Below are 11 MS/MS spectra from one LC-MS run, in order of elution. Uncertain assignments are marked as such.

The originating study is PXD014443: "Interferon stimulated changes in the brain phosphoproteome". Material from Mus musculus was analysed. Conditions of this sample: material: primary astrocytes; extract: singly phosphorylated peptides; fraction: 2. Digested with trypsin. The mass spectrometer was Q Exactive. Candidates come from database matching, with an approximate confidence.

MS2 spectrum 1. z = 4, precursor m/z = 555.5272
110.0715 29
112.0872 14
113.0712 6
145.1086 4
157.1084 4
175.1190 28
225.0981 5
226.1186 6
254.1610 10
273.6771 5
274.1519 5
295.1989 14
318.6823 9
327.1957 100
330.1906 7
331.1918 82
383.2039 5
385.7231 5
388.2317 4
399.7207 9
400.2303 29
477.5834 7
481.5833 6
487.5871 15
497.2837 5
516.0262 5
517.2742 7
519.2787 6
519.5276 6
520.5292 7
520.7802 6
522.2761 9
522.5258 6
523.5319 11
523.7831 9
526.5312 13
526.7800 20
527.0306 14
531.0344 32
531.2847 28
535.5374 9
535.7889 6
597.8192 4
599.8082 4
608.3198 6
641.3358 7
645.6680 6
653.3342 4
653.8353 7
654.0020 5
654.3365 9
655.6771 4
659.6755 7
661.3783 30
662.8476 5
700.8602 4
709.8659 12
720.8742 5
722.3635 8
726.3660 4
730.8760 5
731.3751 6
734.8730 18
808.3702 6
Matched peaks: y1 = 175.1190, y3 = 400.2303, y5^2 = 327.1957, b1 = 274.1519, b2^2 = 273.6771, b3 = 661.3783, b3^2 = 331.1918, b4^2 = 399.7207, b8^2 = 608.3198, y1-H2O = 157.1084, y3-NH3 = 383.2039, y5-NH3^2 = 318.6823, y13-H3PO4^2 = 730.8760, b8-NH3^2 = 599.8082, b11-H3PO4^2 = 734.8730, parent-H3PO4^4 = 531.0344, int(HS) = 225.0981, int(PQ) = 226.1186, int(RP) = 254.1610, int(K[+144.1021]D) = 388.2317, imm H = 110.0715, imm R-NH3 = 112.0872, whole tag = 145.1086, parent-H3PO4^4 M+1 = 531.2847, y13-H3PO4^2 M+1 = 731.3751
Rank 1: [+144.1021]-EK[+144.1021]DHSSSRPSS[+79.9663]PRPQR
Certainty: fairly high, 95%

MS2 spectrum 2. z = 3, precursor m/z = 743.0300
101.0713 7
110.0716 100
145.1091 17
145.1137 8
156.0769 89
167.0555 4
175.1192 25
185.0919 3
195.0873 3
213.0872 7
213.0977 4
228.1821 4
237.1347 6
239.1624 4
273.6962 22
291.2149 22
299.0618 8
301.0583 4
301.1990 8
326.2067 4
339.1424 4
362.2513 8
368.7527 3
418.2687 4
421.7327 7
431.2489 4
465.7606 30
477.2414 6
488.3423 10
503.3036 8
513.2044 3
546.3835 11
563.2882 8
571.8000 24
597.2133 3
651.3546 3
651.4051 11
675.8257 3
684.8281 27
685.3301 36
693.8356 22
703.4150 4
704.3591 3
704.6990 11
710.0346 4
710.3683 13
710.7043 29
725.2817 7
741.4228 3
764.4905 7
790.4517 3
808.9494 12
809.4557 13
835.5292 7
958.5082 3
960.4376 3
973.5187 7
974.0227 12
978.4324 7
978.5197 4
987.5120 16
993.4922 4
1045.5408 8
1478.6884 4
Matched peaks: y1 = 156.0769, y2 = 213.0977, b2 = 488.3423, b3 = 651.4051, b3^2 = 326.2067, b4 = 764.4905, b5 = 835.5292, b5^2 = 418.2687, b12^2 = 808.9494, y2-H2O = 195.0873, y4-H3PO4 = 339.1424, y6-H3PO4 = 513.2044, y8-H3PO4 = 725.2817, y10-H3PO4 = 978.4324, y15-H3PO4 = 1478.6884, b7-H2O^2 = 503.3036, b17-H3PO4^2 = 987.5120, parent-H3PO4^3 = 710.3683, int(PD-CO) = 185.0919, int(PD) = 213.0872, imm Q = 101.0713, imm H = 110.0716, whole tag = 145.1091, parent-H3PO4^3 M+1 = 710.7043, b12^2 M+1 = 809.4557
Rank 1: [+144.1021]-AK[+144.1021]YLATSQPRPDSSGS[+79.9663]GH
Certainty: low, 40%
Alternatives: [+144.1021]-AK[+144.1021]YLATSQPRPDSS[+79.9663]GSGH, very low, 35%; [+144.1021]-AK[+144.1021]YLATSQPRPDS[+79.9663]SGSGH, very low, 25%

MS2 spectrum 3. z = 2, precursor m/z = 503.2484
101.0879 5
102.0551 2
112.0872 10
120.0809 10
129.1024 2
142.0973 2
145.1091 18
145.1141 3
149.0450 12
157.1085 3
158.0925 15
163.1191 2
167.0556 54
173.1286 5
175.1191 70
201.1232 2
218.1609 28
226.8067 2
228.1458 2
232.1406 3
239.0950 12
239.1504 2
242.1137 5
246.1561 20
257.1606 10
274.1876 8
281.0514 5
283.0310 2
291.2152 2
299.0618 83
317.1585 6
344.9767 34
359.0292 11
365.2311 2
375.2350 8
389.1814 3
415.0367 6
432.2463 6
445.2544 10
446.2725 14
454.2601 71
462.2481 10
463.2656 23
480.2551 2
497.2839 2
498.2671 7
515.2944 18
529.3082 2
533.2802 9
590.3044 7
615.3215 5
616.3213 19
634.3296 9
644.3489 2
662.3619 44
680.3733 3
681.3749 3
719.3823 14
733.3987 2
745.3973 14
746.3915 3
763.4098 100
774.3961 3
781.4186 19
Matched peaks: y1 = 175.1191, y2 = 274.1876, y3 = 375.2350, y4 = 446.2725, b1 = 246.1561, y1-H2O = 157.1085, y1-NH3 = 158.0925, y2-NH3 = 257.1606, y5-H3PO4 = 515.2944, y6-H3PO4 = 662.3619, b3-H3PO4 = 462.2481, b4-H3PO4 = 533.2802, b5-H3PO4 = 634.3296, b6-H3PO4 = 733.3987, a1 = 218.1609, a2 = 365.2311, parent-H3PO4^2 = 454.2601, imm R-NH3 = 112.0872, imm F = 120.0809, whole tag = 145.1091
Rank 1: [+144.1021]-TFS[+79.9663]ATVR
Certainty: high, 99%

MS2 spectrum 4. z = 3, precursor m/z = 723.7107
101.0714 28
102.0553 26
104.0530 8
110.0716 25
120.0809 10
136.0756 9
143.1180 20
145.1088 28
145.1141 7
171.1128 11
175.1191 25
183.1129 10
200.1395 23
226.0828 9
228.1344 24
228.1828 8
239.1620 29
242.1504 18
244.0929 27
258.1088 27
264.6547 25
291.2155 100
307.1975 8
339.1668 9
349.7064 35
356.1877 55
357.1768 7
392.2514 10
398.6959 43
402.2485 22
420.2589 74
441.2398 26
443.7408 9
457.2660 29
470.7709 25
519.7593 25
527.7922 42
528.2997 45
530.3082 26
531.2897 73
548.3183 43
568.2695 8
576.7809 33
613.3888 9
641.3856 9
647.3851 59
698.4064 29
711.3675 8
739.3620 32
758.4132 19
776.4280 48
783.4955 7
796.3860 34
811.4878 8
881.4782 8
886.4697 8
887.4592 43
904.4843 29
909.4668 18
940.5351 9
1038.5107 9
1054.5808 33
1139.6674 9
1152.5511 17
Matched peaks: y1 = 291.2155, y2 = 420.2589, y3 = 548.3183, y4 = 647.3851, y5 = 776.4280, y6 = 904.4843, b5 = 739.3620, b6 = 796.3860, b6^2 = 398.6959, b7 = 909.4668, b8 = 1038.5107, b8^2 = 519.7593, b9 = 1152.5511, b9^2 = 576.7809, y2-H2O = 402.2485, y3-H2O = 530.3082, y3-NH3 = 531.2897, y5-H2O = 758.4132, y6-H2O = 886.4697, y6-NH3 = 887.4592, y6-H2O^2 = 443.7408, b3-H3PO4 = 457.2660, b4-H3PO4 = 528.2997, b4-H3PO4^2 = 264.6547, b5-H3PO4 = 641.3856, b6-H3PO4 = 698.4064, b6-H3PO4^2 = 349.7064, b7-H3PO4 = 811.4878, b8-H3PO4 = 940.5351, b8-H3PO4^2 = 470.7709, b9-H3PO4 = 1054.5808, b9-H3PO4^2 = 527.7922, b9-NH3^2 = 568.2695, a5 = 711.3675, a7 = 881.4782, int(IG-CO) = 143.1180, int(IG) = 171.1128, int(NI-CO) = 200.1395, int(EN-H2O) = 226.0828, int(NI) = 228.1344, int(IQ) = 242.1504, int(EN) = 244.0929, int(QE) = 258.1088, int(IEN-H2O) = 339.1668, int(IEN) = 357.1768, imm Q = 101.0714, imm E = 102.0553, whole tag = 145.1088
Rank 1: [+144.1021]-RSS[+79.9663]AIGIENIQEVQEK[+144.1021]
Certainty: medium, 70%
Alternatives: [+144.1021]-RS[+79.9663]SAIGIENIQEVQEK[+144.1021], very low, 30%

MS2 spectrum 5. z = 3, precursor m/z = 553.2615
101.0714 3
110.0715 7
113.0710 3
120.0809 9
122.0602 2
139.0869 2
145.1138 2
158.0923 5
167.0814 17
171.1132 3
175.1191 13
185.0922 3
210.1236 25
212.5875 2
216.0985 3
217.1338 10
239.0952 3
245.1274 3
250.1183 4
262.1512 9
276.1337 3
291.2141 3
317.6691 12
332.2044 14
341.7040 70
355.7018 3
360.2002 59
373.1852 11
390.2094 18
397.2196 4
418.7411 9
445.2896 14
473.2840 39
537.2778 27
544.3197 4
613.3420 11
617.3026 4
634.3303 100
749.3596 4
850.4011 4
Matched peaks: y1 = 175.1191, y2 = 262.1512, y3 = 390.2094, y4 = 537.2778, y5 = 634.3303, y5^2 = 317.6691, y6 = 749.3596, y7 = 850.4011, b3 = 360.2002, b4 = 473.2840, b5 = 544.3197, y1-NH3 = 158.0923, y2-NH3 = 245.1274, y3-NH3 = 373.1852, y5-NH3 = 617.3026, b6-H3PO4 = 613.3420, a3 = 332.2044, a4 = 445.2896, int(QS) = 216.0985, int(FQ) = 276.1337, imm Q = 101.0714, imm F = 120.0809
Rank 1: [+144.1021]-SGALAS[+79.9663]PTDPFQSR
Certainty: high, 99%

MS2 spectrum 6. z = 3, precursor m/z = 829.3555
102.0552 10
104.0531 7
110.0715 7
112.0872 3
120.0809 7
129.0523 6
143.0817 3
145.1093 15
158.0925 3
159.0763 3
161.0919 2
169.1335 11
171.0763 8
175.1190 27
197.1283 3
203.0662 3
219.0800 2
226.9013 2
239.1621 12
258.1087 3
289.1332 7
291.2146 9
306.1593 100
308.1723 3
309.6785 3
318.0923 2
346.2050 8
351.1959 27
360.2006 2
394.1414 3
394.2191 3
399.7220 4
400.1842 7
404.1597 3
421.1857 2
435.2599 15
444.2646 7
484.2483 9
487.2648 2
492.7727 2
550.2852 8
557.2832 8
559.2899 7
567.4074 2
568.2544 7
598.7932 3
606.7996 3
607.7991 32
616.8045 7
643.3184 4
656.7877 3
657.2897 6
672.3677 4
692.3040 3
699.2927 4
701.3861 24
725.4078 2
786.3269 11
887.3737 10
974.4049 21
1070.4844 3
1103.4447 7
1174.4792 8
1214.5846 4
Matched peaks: y1 = 175.1190, y2 = 306.1593, y3 = 421.1857, y4 = 568.2544, y5 = 699.2927, y6 = 786.3269, y7 = 887.3737, y8 = 974.4049, y9 = 1103.4447, y10 = 1174.4792, b1 = 308.1723, b4^2 = 309.6785, b5^2 = 400.1842, b10^2 = 656.7877, b11^2 = 692.3040, y1-NH3 = 158.0925, y2-NH3 = 289.1332, y3-NH3 = 404.1597, b5-H3PO4 = 701.3861, b5-H3PO4^2 = 351.1959, b6-H3PO4^2 = 399.7220, b8-H3PO4^2 = 492.7727, b9-H3PO4^2 = 550.2852, b10-H3PO4 = 1214.5846, b10-H3PO4^2 = 607.7991, b11-H3PO4^2 = 643.3184, int(PV-CO) = 169.1335, int(PV) = 197.1283, int(SD) = 203.0662, int(SM) = 219.0800, int(SDD) = 318.0923, int(MFD) = 394.1414, imm E = 102.0552, imm M = 104.0531, imm R-NH3 = 112.0872, imm F = 120.0809, whole tag = 145.1093
Rank 1: [+144.1021]-YGPRT[+79.9663]PVSDDAESTSMFDMR
Certainty: high, 99%

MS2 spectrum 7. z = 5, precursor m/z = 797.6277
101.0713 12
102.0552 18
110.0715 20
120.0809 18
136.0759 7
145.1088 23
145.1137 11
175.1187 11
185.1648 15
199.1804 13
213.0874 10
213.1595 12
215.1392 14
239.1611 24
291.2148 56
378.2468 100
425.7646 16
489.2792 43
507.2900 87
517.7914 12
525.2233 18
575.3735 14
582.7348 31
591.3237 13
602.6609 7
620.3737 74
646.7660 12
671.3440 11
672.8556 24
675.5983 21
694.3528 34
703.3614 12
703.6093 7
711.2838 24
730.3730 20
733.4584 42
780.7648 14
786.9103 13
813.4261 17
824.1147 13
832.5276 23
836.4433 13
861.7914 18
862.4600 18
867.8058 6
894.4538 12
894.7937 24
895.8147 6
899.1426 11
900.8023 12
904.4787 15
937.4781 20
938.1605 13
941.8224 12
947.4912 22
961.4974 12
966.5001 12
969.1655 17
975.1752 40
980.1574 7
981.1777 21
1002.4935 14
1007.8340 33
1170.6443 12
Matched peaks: y1 = 291.2148, y2 = 378.2468, y3 = 507.2900, y4 = 620.3737, y5 = 733.4584, y6 = 832.5276, b3 = 575.3735, b17^3 = 813.4261, b19^3 = 894.4538, b21^3 = 980.1574, y3-H2O = 489.2792, b17-H3PO4^2 = 1170.6443, imm Q = 101.0713, imm E = 102.0552, whole tag = 145.1088, b19^3 M+1 = 894.7937
Rank 1: [+144.1021]-TGK[+144.1021]PLEK[+144.1021]ENQES[+79.9663]LRSLDENQETIVLLESK[+144.1021]
Certainty: low, 45%
Alternatives: [+144.1021]-TGK[+144.1021]PLEK[+144.1021]ENQESLRS[+79.9663]LDENQETIVLLESK[+144.1021], low, 40%

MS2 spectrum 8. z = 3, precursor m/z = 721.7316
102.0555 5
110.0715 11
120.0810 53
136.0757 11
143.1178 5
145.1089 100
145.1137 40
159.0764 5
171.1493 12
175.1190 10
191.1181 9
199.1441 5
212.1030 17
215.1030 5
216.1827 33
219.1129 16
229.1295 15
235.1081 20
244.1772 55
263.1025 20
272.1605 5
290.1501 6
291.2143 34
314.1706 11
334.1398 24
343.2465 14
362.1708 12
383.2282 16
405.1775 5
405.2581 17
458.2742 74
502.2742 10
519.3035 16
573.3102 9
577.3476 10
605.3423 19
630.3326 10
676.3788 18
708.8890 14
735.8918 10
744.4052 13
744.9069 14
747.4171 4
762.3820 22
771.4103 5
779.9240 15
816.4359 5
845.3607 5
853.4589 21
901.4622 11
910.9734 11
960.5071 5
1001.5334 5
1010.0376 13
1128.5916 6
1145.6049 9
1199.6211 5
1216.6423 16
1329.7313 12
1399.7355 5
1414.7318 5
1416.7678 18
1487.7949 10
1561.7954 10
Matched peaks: y1 = 291.2143, y2 = 405.2581, y3 = 519.3035, y5 = 762.3820, y8 = 1145.6049, y8^2 = 573.3102, y9 = 1216.6423, y10 = 1329.7313, y11 = 1416.7678, y11^2 = 708.8890, y12 = 1487.7949, y12^2 = 744.4052, y13^2 = 779.9240, y14^2 = 853.4589, y15^2 = 910.9734, y16^2 = 960.5071, b1 = 244.1772, b2 = 343.2465, b3 = 458.2742, b4 = 605.3423, b5 = 676.3788, b6 = 747.4171, y3-NH3 = 502.2742, y4-H2O = 630.3326, y6-NH3 = 901.4622, y8-NH3 = 1128.5916, y9-NH3 = 1199.6211, y11-NH3 = 1399.7355, y12-NH3^2 = 735.8918, y13-NH3^2 = 771.4103, b7-H2O = 816.4359, a1 = 216.1827, a4 = 577.3476, int(AS) = 159.0764, int(FA-CO) = 191.1181, int(VD) = 215.1030, int(FA) = 219.1129, int(DF-CO) = 235.1081, int(DF) = 263.1025, int(ASL) = 272.1605, int(FAA) = 290.1501, int(DFA) = 334.1398, int(VDF) = 362.1708, int(DFAA) = 405.1775, imm E = 102.0555, imm F = 120.0810, whole tag = 145.1089, y12^2 M+1 = 744.9069
Rank 1: [+144.1021]-VVDFAASLANLRNENNK[+144.1021]
Certainty: high, 99%

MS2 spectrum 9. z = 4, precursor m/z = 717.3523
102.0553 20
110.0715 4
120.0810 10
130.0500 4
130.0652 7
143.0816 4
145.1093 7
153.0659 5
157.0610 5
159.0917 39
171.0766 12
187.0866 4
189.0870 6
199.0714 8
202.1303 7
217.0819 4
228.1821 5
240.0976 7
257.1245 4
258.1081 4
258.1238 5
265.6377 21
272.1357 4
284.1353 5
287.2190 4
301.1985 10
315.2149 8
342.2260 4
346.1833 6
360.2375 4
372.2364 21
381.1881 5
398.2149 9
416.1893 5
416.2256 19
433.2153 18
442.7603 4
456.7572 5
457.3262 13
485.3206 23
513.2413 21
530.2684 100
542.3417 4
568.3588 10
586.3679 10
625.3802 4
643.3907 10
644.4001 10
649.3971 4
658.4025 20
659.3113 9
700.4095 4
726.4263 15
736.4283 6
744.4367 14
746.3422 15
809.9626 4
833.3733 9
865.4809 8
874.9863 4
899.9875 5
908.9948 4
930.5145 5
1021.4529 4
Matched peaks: y3 = 346.1833, y4 = 433.2153, y5 = 530.2684, y5^2 = 265.6377, y6 = 659.3113, y7 = 746.3422, y8 = 833.3733, y10 = 1021.4529, b1 = 202.1303, b2 = 315.2149, b3 = 372.2364, b4 = 485.3206, b5 = 586.3679, b6 = 643.3907, b7 = 744.4367, b8 = 930.5145, b10^2 = 658.4025, y2-NH3 = 272.1357, y4-NH3 = 416.1893, y5-NH3 = 513.2413, y5-NH3^2 = 257.1245, b5-H2O = 568.3588, b6-H2O = 625.3802, b7-H2O = 726.4263, b10-H2O^2 = 649.3971, b12-H3PO4^2 = 736.4283, b13-H3PO4^2 = 809.9626, a2 = 287.2190, a4 = 457.3262, int(ST-H2O) = 171.0766, int(ST) = 189.0870, int(ES-H2O) = 199.0714, int(ES) = 217.0819, int(K[+144.1021]S-H2O) = 342.2260, int(K[+144.1021]S) = 360.2375, int(PSGR) = 398.2149, imm E = 102.0553, imm F = 120.0810, imm W = 159.0917, whole tag = 145.1093
Rank 1: [+144.1021]-GLGLTGTWLK[+144.1021]SS[+79.9663]FESTSSEPSGRN
Certainty: low, 55%
Alternatives: [+144.1021]-GLGLTGTWLK[+144.1021]S[+79.9663]SFESTSSEPSGRN, low, 40%

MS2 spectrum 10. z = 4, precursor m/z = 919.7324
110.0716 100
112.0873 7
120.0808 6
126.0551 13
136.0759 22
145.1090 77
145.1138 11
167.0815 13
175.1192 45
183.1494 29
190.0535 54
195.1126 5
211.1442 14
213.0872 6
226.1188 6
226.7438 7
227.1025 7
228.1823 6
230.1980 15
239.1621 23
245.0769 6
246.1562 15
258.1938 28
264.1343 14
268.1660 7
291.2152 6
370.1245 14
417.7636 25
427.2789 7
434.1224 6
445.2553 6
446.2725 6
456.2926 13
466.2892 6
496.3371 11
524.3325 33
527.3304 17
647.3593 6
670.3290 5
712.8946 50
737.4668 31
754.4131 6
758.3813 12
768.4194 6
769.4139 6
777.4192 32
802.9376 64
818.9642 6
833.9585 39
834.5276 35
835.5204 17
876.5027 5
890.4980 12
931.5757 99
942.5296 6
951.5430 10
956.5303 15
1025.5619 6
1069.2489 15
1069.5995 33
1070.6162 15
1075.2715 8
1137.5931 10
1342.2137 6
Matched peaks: y1 = 175.1192, y2 = 246.1562, y4 = 456.2926, y5 = 527.3304, y7 = 737.4668, y8 = 834.5276, y8^2 = 417.7636, y9 = 931.5757, y9^2 = 466.2892, y16^2 = 818.9642, b1 = 258.1938, a1 = 230.1980, int(PGK[+144.1021]) = 427.2789, int(PPIH) = 445.2553, int(PPGK[+144.1021]) = 524.3325, imm H = 110.0716, imm R-NH3 = 112.0873, imm F = 120.0808, whole tag = 145.1090
Rank 1: [+144.1021]-LPPGK[+144.1021]PGVGDVS[+79.9663]RPFS[+79.9663]PPIHSSSPPPIAPLAR
Certainty: very low, 25%
Alternatives: [+144.1021]-LPPGK[+144.1021]PGVGDVSRPFSPPIHS[+79.9663]SS[+79.9663]PPPIAPLAR, very low, 15%; [+144.1021]-LPPGK[+144.1021]PGVGDVSRPFS[+79.9663]PPIHSSS[+79.9663]PPPIAPLAR, very low, 15%; [+144.1021]-LPPGK[+144.1021]PGVGDVSRPFSPPIHSS[+79.9663]S[+79.9663]PPPIAPLAR, very low, 10%

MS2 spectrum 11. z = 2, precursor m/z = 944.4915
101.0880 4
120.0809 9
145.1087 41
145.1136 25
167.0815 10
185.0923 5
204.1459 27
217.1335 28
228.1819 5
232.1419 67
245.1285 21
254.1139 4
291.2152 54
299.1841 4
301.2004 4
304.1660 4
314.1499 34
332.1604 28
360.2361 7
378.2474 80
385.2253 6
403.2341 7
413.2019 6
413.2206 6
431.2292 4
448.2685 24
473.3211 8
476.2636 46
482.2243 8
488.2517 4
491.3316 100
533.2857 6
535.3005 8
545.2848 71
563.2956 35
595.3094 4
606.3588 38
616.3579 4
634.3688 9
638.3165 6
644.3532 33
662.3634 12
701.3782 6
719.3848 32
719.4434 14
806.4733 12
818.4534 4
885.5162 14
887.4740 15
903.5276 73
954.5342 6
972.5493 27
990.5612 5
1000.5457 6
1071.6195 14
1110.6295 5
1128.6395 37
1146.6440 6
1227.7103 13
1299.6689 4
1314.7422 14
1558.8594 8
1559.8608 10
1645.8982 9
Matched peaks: y1 = 291.2152, y2 = 378.2474, y3 = 491.3316, y4 = 606.3588, y5 = 719.4434, y6 = 806.4733, y7 = 903.5276, b1 = 232.1419, b3 = 476.2636, b4 = 563.2956, b5 = 662.3634, b6 = 719.3848, b7 = 818.4534, y2-H2O = 360.2361, y3-H2O = 473.3211, y7-H2O = 885.5162, y8-H3PO4 = 972.5493, y9-H3PO4 = 1071.6195, y10-H3PO4 = 1128.6395, y11-H3PO4 = 1227.7103, y12-H3PO4 = 1314.7422, y14-H3PO4 = 1558.8594, b4-H2O = 545.2848, b5-H2O = 644.3532, b6-H2O = 701.3782, b8-H3PO4 = 887.4740, b12-H3PO4 = 1299.6689, a1 = 204.1459, a2 = 301.2004, a3 = 448.2685, a4 = 535.3005, a5 = 634.3688, int(PS-H2O) = 167.0815, int(PS) = 185.0923, int(PF-CO) = 217.1335, int(PF) = 245.1285, int(PFS-H2O) = 314.1499, int(PFS) = 332.1604, int(PSLD) = 413.2019, int(PFSV) = 431.2292, int(PFSVG) = 488.2517, imm F = 120.0809, whole tag = 145.1087, y14-H3PO4 M+1 = 1559.8608
Rank 1: [+144.1021]-SPFSVGVS[+79.9663]PSLDLSK[+144.1021]
Certainty: high, 99%